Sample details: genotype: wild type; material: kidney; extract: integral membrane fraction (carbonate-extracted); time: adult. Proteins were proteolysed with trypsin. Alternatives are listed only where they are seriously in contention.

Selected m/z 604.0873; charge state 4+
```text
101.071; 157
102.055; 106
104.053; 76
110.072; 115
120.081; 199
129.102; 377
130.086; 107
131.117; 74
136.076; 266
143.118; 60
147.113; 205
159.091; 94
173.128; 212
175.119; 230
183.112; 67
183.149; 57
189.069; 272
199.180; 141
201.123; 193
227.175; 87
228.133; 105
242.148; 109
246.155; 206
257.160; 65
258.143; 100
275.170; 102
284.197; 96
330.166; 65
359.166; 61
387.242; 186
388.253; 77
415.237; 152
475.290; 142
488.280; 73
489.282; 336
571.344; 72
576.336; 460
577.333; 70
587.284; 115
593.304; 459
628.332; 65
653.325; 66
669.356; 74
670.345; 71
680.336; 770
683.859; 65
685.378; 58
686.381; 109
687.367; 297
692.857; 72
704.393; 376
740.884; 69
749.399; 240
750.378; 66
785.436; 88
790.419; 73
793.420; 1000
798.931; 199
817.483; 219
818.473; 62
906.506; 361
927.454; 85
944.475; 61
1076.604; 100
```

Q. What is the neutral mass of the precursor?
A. Using (m/z − 1.00728) × 4, the mass is 2412.320 Da.

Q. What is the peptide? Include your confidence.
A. INGKQEEGAKLSIEVLQTSLQK
Conf.: near certain, 99%
Other possibilities: none close

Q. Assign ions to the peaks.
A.
ion	m/z
y5	576.336
y1-H2O	129.102
y6	704.393
y6-NH3	687.367
b14++	749.399
y7	817.483
y1	147.113
b15++	798.931
immonium Q	101.071
y4	475.290
y6-H2O	686.381
y1-NH3	130.086
immonium E	102.055
b2	228.133
y2	275.170
y2-NH3	258.143
b9	927.454
y3	388.253
b15-NH3++	790.419
b6	670.345
b14-NH3++	740.884
b6-NH3	653.325
b12++	628.332
internal-SIE	330.166
a3	257.160

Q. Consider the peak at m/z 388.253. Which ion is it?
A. m/z 388.253 = y3; the last 3 residues (LQK), charge 1+.

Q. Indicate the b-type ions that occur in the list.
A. b2, b6, b9, b12, b14 and b15.

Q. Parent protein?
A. Solute carrier family 22 member 6 (Slc22a6, Q8VC69), residues 288 to 309.